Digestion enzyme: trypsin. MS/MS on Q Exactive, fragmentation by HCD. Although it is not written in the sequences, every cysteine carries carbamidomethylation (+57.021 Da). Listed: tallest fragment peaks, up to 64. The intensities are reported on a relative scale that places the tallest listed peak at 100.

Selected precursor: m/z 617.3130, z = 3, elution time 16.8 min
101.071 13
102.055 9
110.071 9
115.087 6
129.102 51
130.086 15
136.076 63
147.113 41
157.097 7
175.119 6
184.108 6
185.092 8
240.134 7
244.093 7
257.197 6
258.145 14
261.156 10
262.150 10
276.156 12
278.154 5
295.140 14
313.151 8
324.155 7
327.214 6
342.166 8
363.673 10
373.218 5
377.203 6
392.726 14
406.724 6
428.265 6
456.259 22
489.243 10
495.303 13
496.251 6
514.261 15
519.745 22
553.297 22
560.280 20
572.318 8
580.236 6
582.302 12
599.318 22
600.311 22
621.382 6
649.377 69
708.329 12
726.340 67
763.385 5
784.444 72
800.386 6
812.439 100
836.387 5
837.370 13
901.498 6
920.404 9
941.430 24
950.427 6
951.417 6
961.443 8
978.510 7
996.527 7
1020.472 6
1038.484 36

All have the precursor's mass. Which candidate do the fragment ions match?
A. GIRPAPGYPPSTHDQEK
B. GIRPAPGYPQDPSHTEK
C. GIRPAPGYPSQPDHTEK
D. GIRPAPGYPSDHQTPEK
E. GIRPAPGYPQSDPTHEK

GIRPAPGYPSQPDHTEK, candidate C.

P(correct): 99%
Fragment matches:
- b8, 812.44
- a8, 784.44
- b7, 649.38
- y6, 726.34
- imm(Y), 136.08
- y1-H2O, 129.10
- y1, 147.11
- y9, 1038.48
- y8, 941.43
- y9++, 519.75
- y4, 514.26
- y1-NH3, 130.09
- y2-H2O, 258.15
- internal PSQ-H2O, 295.14
- b5, 495.30
- y7-NH3, 837.37
- imm(Q), 101.07
- y6-H2O, 708.33
- y2, 276.16
- y6++, 363.67
- imm(H), 110.07
- imm(E), 102.06
- internal PSQ, 313.15
- internal PS, 185.09
- b10, 996.53
- b10-H2O, 978.51
- internal PS-CO, 157.10
- y9-H2O, 1020.47
- internal PDHTE, 580.24
- b3, 327.21
- a7, 621.38
- b8++, 406.72
- y4-H2O, 496.25
- y3, 377.20
- y7-H2O, 836.39